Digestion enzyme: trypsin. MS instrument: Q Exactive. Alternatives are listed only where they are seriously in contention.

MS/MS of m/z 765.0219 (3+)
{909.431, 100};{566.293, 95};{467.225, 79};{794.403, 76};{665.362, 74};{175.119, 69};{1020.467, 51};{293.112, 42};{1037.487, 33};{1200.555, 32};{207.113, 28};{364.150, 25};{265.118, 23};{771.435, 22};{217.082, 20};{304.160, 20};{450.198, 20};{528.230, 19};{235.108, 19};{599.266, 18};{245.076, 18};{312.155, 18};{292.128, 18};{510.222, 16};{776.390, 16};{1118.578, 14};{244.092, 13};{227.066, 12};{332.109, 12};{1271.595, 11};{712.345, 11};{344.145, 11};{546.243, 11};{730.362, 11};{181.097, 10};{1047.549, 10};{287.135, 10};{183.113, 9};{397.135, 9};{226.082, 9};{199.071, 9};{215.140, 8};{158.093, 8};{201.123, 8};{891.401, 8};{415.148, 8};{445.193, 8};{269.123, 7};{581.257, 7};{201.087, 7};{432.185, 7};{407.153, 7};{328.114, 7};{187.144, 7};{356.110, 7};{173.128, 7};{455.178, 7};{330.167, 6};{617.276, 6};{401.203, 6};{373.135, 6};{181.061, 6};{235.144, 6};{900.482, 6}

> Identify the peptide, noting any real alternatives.
LSEDTLAYEAYQDEVVYER (probable, 95%)

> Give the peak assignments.
y1: 175.119
y2: 304.160
y3: 467.225
y4: 566.293
y5: 665.362
y6: 794.403
y7: 909.431
y8: 1037.487
y9: 1200.555
y10: 1271.595
b2: 201.123
b3: 330.167
b4: 445.193
b5: 546.243
b7: 730.362
y1-NH3: 158.093
y2-NH3: 287.135
y3-NH3: 450.198
y6-H2O: 776.390
y8-NH3: 1020.467
b2-H2O: 183.113
b3-H2O: 312.155
b5-H2O: 528.230
b7-H2O: 712.345
a2: 173.128
int. TL-CO: 187.144
int. SE-H2O: 199.071
int. EA: 201.087
int. AY-CO: 207.113
int. TL: 215.140
int. SE: 217.082
int. ED-H2O: 227.066
int. AY: 235.108
int. QD: 244.092
int. ED: 245.076
int. YE-CO: 265.118
int. YQ: 292.128
int. YE: 293.112
int. SED: 332.109
int. DEV: 344.145
int. AYE: 364.150
int. QDE: 373.135
int. DTLA: 401.203
int. YQD: 407.153
Probably co-isolated: LGIQAFEPTLVEGR (2+), giving y7 771.435, y8 900.482, y9 1047.549, y10 1118.578